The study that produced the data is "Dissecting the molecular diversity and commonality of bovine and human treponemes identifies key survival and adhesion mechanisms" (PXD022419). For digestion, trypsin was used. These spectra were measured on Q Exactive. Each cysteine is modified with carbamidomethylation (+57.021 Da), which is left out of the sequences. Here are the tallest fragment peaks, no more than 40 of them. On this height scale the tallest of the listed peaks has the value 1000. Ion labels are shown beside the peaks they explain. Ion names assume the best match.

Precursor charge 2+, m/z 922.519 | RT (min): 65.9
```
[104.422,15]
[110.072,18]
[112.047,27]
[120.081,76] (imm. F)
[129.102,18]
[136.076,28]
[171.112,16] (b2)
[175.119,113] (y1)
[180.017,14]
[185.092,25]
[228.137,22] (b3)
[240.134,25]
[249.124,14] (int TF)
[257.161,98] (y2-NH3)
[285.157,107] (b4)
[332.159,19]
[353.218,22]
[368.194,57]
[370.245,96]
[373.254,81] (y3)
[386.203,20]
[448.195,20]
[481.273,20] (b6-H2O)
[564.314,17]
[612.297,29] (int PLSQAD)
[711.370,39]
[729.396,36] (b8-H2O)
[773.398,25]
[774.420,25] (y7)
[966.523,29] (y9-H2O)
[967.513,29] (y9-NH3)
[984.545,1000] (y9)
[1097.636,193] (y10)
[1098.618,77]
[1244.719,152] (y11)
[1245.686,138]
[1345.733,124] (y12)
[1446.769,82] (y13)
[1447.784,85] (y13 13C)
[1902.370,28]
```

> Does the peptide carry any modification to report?
Nope.

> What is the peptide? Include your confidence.
LGGGLTTFLPLSQADVVR
Confidence: 99%
Could also be: -

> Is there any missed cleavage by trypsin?
It has none.

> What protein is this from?
Cytidylate kinase (cmk, S6A0W4, Treponema pedis), residues 359 to 376.

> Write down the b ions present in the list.
b2, b3 and b4.